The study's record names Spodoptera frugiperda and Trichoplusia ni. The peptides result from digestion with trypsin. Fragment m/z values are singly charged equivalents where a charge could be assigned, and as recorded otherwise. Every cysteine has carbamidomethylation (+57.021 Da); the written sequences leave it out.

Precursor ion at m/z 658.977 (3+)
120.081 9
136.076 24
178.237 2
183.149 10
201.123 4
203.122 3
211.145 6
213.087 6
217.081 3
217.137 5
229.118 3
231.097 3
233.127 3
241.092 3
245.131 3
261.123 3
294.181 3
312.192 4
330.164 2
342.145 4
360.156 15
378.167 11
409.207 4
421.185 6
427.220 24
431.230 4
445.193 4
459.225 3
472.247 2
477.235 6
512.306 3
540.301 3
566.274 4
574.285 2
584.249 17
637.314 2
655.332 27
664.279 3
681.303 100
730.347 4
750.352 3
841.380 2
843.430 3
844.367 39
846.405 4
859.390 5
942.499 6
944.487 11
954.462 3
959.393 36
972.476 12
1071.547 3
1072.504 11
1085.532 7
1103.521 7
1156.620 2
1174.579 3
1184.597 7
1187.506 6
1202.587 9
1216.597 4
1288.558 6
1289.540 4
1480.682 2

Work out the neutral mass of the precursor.
1973.909 Da [(m/z − 1.00728) × 3].

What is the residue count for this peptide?
16 amino acid residues.

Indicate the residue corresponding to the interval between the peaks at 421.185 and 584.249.
A residue mass of 163.063, that of tyrosine (Y), matches the observed gap of 163.064.

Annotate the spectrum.
y3 +MRD 421.19, y4 +Y 584.25, y5 +P 681.30, y6 +Y 844.37, y7 +D 959.39, y9 +DI 1187.51, y10 +T 1288.56, b2 +ET 231.10, b3 +F 378.17, b4 +V 477.24, b5 +P 574.29, y5-17 664.28, y12-18 1480.68, b2-18 213.09, b3-18 360.16, b4-18 459.23, int(PL-28) 183.15, int(DI-28) 201.12, int(PL) 211.15, int(TD) 217.08, int(DI) 229.12, int(YP-28) 233.13, int(YP) 261.12, int(PLT-18) 294.18, int(PLT) 312.19, int(LTD) 330.16, int(PLTD) 427.22, int(TDID) 445.19, int(PLTDI) 540.30, int(PLTDID) 655.33, imm. F 120.08, imm. Y 136.08

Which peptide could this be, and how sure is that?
{"ETFVPLTDIDYPYMRD": "99%"}